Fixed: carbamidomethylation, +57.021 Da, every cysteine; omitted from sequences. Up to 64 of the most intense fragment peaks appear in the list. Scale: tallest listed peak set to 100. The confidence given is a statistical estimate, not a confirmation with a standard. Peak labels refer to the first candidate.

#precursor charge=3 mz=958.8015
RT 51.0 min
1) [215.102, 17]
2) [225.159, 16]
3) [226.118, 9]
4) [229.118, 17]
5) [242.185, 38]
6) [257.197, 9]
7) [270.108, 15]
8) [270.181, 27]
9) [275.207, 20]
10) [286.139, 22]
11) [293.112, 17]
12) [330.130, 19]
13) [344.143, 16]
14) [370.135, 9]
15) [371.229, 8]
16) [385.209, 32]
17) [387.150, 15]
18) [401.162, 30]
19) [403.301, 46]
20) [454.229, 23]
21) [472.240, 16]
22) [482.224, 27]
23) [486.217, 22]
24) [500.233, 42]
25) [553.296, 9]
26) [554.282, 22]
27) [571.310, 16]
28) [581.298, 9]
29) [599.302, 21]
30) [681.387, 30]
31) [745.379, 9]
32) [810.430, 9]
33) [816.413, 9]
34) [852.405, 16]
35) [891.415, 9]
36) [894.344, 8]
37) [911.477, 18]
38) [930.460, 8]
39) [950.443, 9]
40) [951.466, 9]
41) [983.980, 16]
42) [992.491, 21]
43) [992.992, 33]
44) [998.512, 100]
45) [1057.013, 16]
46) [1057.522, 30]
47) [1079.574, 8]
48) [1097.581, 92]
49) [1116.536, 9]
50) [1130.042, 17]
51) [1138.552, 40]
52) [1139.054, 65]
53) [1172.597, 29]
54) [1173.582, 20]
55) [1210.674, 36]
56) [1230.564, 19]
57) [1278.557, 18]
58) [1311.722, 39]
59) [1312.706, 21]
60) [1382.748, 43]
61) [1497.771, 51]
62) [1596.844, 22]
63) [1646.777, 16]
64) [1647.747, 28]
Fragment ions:
| m/z | ion |
|---|---|
| 275.207 | y2 +KK |
| 403.301 | y3 +K |
| 681.387 | y5 +YD |
| 810.430 | y6 +E |
| 911.477 | y7 +T |
| 998.512 | y8 +S |
| 1097.581 | y9 +V |
| 1210.674 | y10 +I |
| 1311.722 | y11 +T |
| 1382.748 | y12 +A |
| 1497.771 | y13 +D |
| 1596.844 | y14 +V |
| 992.491 | y18^2+ |
| 1057.013 | y19^2+ +E |
| 1138.552 | y20^2+ +Y |
| 270.181 | b3 +VGL |
| 385.209 | b4 +D |
| 500.233 | b5 +D |
| 599.302 | b6 +V |
| 891.415 | b8 +YE |
| 1278.557 | b12 |
| 257.197 | y2-H2O |
| 1079.574 | y9-H2O |
| 983.980 | y18-NH3^2+ |
| 1130.042 | y20-NH3^2+ |
| 482.224 | b5-H2O |
| 581.298 | b6-H2O |
| 242.185 | a3 |
| 472.240 | a5 |
| 571.310 | a6 |
| 215.102 | internal DV |
| 229.118 | internal LD |
| 286.139 | internal GLD |
| 293.112 | internal YE |
| 330.130 | internal DDV |
| 344.143 | internal LDD |
| 992.992 | y18^2+ M+1 |
| 1057.522 | y19^2+ M+1 |
| 1139.054 | y20^2+ M+1 |
First choice: VGLDDVYEGNSEVDATIVSTEYDKKK
Estimated confidence: 0.99
Other possibilities: none close
Modifications: none; Mass error: +0.3 ppm; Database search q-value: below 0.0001; Protein's organism: Phaeodactylum tricornutum; Observed mass: 2873.383 Da

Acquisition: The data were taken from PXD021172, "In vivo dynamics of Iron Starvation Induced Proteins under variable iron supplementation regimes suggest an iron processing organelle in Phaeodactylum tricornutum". The sample originates from Phaeodactylum tricornutum. Sample conditions: material: cells. The peptides result from digestion with trypsin. Measured on Q Exactive Plus.